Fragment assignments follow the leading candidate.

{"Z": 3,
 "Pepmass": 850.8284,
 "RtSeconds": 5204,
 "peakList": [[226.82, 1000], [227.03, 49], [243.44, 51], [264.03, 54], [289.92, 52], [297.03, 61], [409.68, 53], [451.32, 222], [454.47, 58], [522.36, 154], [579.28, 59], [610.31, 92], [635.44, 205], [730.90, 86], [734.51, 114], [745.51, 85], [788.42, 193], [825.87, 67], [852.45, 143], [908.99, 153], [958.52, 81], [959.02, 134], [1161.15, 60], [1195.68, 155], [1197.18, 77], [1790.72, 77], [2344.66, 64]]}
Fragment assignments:
m/z 451.32: y(1)
m/z 522.36: y(2)
m/z 610.31: b(2)
m/z 635.44: y(3)
m/z 730.90: b(7)(2+)
m/z 734.51: y(4)
m/z 788.42: b(8)(2+)
m/z 852.45: b(9)(2+)
m/z 908.99: b(10)(2+)
m/z 958.52: b(11)(2+)
m/z 959.02: b(11)(2+) isotope
Likeliest peptide: [TMTpro]-W[Trp->Kynurenin]DGK[TMTpro]DFVDQLVLAK[TMTpro] (85%); else anything else (15%)
Modified residues: a TMTpro tag on the N-terminus, oxidation to kynurenine on W1, a TMTpro tag on K4 and a TMTpro tag on K14
Calculated monoisotopic mass: 2549.4675 Da
Error: -1.6 ppm
Cleavages seen: 8 of 13
Protein: Aconitate hydratase A (leuC, Q6MJJ3)
Neutral mass: 2549.463 Da
Residues the ladder does not order: W1-D2, G3-V7

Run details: Digestion was done with trypsin. Instrument = Orbitrap Fusion Lumos.